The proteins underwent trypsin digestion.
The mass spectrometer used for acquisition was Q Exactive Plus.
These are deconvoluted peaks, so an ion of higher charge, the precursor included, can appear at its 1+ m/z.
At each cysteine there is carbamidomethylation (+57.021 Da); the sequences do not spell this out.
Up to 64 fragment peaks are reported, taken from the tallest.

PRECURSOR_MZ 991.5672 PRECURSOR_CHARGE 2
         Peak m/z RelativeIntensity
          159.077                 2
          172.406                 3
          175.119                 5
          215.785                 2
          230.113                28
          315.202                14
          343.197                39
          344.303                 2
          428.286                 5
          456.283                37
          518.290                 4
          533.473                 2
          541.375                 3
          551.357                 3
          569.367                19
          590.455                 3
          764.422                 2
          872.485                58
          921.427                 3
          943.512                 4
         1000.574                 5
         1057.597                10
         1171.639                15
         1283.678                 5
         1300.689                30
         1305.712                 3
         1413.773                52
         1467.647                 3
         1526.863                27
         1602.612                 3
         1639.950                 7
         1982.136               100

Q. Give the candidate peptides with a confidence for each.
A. TGAIIILENGKPSGIITER
Confidence: 0.99

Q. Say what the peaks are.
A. 159.077 b2, 175.119 y1, 230.113 b3, 315.202 a4, 343.197 b4, 428.286 a5, 456.283 b5, 518.290 y4, 541.375 a6, 551.357 b6-H2O, 569.367 b6, 872.485 y8, 1000.574 y9, 1057.597 y10, 1171.639 y11, 1283.678 y12-NH3, 1300.689 y12, 1413.773 y13, 1526.863 y14, 1639.950 y15, 1982.136 p

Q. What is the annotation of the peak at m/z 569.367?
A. m/z 569.367 is labelled b6, which refers to the first 6 residues (TGAIII), charge 1+.

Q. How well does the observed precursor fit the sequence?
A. The calculated m/z comes out at 991.5677, for an error of -0.5 ppm.

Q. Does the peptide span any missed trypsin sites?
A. There are none.

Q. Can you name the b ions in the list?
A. b2, b3, b4, b5 and b6.